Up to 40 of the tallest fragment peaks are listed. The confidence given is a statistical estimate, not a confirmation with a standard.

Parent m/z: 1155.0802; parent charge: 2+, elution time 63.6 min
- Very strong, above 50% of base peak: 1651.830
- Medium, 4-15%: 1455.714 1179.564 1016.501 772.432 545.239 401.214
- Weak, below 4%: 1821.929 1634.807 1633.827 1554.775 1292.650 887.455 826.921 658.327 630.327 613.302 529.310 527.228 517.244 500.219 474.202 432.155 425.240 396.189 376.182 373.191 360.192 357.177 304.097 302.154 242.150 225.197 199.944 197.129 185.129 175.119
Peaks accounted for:
- y1, 175.119
- b2, 185.129
- internal PV, 197.129
- b3, 242.150
- internal MGI, 302.154
- internal GDM, 304.097
- b4, 357.177
- internal PVY, 360.192
- y3, 401.214
- a6, 517.244
- b6-H2O, 527.228
- y4, 529.310
- b6, 545.239
- a7, 630.327
- b7, 658.327
- y7, 772.432
- y8, 887.455
- y9, 1016.501
- y10, 1179.564
- y11, 1292.650
- y12, 1455.714
- y13, 1554.775
- y14-H2O, 1633.827
- y14-NH3, 1634.807
- y14, 1651.830
- y16, 1821.929
Candidate: AIGDMGIPVYLYEDAATKPER [almost certain]
PTMs: none | Cleavages seen: 16 of 20 | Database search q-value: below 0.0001 | Observed mass: 2308.146 Da

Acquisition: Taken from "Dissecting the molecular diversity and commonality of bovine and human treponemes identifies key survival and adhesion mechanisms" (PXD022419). The sample: organism: Treponema phagedenis; material: cell pellet. Enzyme used for proteolysis: trypsin. Data acquired on Q Exactive.